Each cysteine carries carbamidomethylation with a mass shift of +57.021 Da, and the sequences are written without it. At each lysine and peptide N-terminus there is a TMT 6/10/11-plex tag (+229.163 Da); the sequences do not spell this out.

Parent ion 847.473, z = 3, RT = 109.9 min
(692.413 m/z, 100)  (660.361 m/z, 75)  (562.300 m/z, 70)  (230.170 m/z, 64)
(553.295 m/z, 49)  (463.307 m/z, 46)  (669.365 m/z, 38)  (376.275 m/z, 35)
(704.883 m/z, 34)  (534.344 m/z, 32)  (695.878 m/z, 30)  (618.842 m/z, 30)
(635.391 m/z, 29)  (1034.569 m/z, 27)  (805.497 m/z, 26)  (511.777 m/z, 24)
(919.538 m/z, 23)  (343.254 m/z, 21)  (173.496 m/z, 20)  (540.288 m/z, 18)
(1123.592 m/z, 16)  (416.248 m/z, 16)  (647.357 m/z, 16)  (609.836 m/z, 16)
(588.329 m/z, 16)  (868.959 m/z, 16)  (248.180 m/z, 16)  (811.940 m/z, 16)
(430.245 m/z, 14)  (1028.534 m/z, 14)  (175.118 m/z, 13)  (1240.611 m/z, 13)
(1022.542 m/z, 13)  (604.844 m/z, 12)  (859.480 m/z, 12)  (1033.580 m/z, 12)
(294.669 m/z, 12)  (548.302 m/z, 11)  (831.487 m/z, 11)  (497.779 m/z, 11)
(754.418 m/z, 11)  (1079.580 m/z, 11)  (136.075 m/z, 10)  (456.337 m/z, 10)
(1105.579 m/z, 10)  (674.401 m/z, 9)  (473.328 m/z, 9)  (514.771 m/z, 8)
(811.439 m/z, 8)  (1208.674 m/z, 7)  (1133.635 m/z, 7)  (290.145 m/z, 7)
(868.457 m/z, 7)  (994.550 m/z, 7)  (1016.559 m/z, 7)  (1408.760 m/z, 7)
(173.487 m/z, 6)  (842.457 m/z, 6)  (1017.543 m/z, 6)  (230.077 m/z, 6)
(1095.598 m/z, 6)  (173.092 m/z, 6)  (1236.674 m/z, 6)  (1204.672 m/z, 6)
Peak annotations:
| m/z | ion |
|---|---|
| 376.275 | y1 +K |
| 463.307 | y2 +S |
| 534.344 | y3 +A |
| 635.391 | y4 +T |
| 692.413 | y5 +G |
| 805.497 | y6 +L |
| 919.538 | y7 +N |
| 1033.580 | y8 +N |
| 588.329 | b3 +RSD |
| 294.669 | b3^2 |
| 859.480 | b6 +TGL |
| 430.245 | b6^2 |
| 1022.542 | b7 +Y |
| 511.777 | b7^2 |
| 1123.592 | b8 +T |
| 562.300 | b8^2 |
| 1236.674 | b9 +I |
| 618.842 | b9^2 |
| 669.365 | b10^2 +T |
| 1408.760 | b11 +A |
| 704.883 | b11^2 |
| 754.418 | b12^2 +V |
| 811.439 | b13^2 +N |
| 868.457 | b14^2 +N |
| 674.401 | y5-H2O |
| 1016.559 | y8-NH3 |
| 842.457 | b6-NH3 |
| 1105.579 | b8-H2O |
| 553.295 | b8-H2O^2 |
| 609.836 | b9-H2O^2 |
| 660.361 | b10-H2O^2 |
| 695.878 | b11-H2O^2 |
| 831.487 | a6 |
| 994.550 | a7 |
| 1095.598 | a8 |
| 1208.674 | a9 |
| 173.092 | int. TA |
| 136.075 | Imm-Y |
| 230.170 | cleaved tag |
Candidate: RSDTGLYTITAVNNLGTASK [near certain]
Modifications: only the fixed ones
Calculated monoisotopic mass: 2539.4012 Da
Cleavages seen: 15 of 19
Precursor neutral mass: 2539.397 Da
Stretches of unproven order: R1-D3, T4-L6

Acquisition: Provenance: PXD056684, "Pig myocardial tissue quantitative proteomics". Sample species: Sus scrofa domesticus. Sample details: strain: Large White; material: myocardial tissue. Peptides were generated by digestion with trypsin. Fragment spectra were generated by HCD and measured on Orbitrap Fusion.